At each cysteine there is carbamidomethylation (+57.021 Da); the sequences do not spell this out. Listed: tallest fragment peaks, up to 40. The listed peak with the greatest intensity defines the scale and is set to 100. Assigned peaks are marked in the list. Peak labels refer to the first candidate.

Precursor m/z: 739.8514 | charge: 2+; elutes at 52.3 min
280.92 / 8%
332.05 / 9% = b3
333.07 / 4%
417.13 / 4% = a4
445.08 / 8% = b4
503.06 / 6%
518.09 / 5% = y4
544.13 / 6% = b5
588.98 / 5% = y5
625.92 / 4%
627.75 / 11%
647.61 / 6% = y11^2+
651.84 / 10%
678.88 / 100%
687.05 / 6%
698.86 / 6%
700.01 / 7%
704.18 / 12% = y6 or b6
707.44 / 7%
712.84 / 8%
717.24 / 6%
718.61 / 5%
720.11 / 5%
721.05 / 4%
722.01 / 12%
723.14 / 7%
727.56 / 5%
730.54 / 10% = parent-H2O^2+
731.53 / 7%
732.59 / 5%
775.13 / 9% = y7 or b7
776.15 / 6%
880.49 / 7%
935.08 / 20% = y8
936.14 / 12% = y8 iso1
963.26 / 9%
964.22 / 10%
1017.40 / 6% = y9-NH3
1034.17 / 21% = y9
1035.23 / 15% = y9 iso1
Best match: SPFIVCADADIDR, probability 0.99
Theoretical neutral mass: 1477.6871 Da | Mass error: +0.8 ppm | Cleavages seen: 6 of 12 | Measured neutral mass: 1477.688 Da | Residues whose order the peaks leave open: S1-P2, C6-D8, D10-R13

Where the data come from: Cleavage enzyme: trypsin. Fragmentation = CID. Expect fragment mass errors of up to 0.5 m/z.